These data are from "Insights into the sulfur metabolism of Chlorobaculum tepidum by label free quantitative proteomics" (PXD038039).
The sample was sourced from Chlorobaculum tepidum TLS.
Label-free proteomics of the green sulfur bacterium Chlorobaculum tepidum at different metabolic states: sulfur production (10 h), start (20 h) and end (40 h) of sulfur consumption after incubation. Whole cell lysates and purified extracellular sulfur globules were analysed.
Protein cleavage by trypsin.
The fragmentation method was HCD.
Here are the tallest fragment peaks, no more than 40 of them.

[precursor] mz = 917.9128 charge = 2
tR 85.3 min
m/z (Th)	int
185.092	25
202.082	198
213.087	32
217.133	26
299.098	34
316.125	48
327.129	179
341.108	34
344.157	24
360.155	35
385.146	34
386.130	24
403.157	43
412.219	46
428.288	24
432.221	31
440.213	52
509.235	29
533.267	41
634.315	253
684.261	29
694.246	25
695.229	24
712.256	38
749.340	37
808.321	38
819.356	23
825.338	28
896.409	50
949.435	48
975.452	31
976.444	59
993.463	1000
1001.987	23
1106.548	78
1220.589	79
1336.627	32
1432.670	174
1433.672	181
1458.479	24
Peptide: SNNSPDNIPFDTTQER
Posterior probability: 99%
Modified residues: none; Chemical formula: C75H115N23O31; Monoisotopic mass: 1833.8129 Da; Precursor error: -1.0 ppm; Share of listed intensity explained: 86%; Bonds covered: 11 of 15; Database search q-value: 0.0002; From protein: Bacteriochlorophyll synthase, 34 kDa subunit (chlG, Q8KCY7); Peptide ends: one end was not made by the enzyme; Order not fixed by the main ion series: S1-N2, P5-D6, Q14-R16
Peak identities:
y3: 432.221
y4: 533.267
y5: 634.315
y6: 749.340
y7: 896.409
y8: 993.463
y9: 1106.548
y10: 1220.589
y12: 1432.670
b2: 202.082
b3: 316.125
b4: 403.157
y8-H2O: 975.452
y8-NH3: 976.444
b3-NH3: 299.098
b4-H2O: 385.146
b4-NH3: 386.130
b7-NH3: 712.256
b8-NH3: 825.338
int. SP: 185.092
int. PD: 213.087
int. PDN: 327.129
int. PFD: 360.155
int. PDNI: 440.213
y12 isotope: 1433.672